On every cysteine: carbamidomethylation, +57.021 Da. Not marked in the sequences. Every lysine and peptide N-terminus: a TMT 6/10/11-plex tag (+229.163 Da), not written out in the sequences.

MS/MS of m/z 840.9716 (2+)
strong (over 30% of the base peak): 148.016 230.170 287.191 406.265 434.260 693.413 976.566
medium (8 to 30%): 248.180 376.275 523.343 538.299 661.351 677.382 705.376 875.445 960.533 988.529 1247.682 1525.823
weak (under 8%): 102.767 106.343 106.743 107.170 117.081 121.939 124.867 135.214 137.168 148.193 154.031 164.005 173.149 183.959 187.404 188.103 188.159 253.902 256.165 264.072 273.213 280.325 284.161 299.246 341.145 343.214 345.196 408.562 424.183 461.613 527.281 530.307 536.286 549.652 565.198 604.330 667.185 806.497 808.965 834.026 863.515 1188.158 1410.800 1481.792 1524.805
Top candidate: GFP[Oxidation]GTP[Oxidation]GLP[Oxidation]GFK (prob. 0.75)
Precursor neutral mass: 1679.929 Da
Ions assigned: {"y1": 376.275, "y2": 523.343, "y4": 693.413, "y5": 806.497, "y6": 863.515, "y7": 976.566, "y10": 1247.682, "b1": 287.191, "b2": 434.260, "b4": 604.330, "b5": 705.376, "b7": 875.445, "b8": 988.529, "y8-H2O++": 530.307, "a2": 406.265, "a5": 677.382, "a8": 960.533, "P[Oxidation]GL internal": 284.161, "cleaved tag": 230.170}

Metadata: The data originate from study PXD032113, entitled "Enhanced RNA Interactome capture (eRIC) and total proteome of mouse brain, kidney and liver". Sample: Mus musculus. Ex vivo enhanced RNA interactome capture (eRIC) was used to define the RNA-bound proteomes of mouse brain, kidney and liver, comparing UV-crosslinked organ cryosections with non-crosslinked controls and with the total proteome input. Recorded for this sample: strain: C57BL/6J; genotype: wild type. For digestion, trypsin was used. Which instrument? Orbitrap Fusion Lumos.